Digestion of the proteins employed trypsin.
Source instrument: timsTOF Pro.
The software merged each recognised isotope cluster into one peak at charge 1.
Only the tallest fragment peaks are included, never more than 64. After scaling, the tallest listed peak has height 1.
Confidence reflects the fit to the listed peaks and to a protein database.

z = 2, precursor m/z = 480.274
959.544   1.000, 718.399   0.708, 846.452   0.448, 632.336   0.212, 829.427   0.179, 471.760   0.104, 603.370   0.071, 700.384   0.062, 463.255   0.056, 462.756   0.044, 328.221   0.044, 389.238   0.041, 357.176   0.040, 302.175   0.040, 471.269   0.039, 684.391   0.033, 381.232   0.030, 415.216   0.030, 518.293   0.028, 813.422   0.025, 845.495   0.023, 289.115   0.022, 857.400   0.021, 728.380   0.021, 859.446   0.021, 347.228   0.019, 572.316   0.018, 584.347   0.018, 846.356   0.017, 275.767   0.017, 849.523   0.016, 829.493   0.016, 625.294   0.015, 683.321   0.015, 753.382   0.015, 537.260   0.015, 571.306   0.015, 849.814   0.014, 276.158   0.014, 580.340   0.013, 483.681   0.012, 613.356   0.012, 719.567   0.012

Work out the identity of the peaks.
precursor (959.544); y5 (718.399); y6 (846.452); y6-NH3 (829.427); precursor-NH3++ (471.760); y4 (603.370); y5-H2O (700.384); int K(hib)I (328.221); y3 (389.238); b3 (357.176); precursor-H2O++ (471.269); b5 (684.391); y6-NH3++ (415.216); b6 (813.422); b4 (571.306); y2 (276.158)

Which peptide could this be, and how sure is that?
LQDK(hib)IEK - highly likely

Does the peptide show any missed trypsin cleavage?
Missed sites: 0.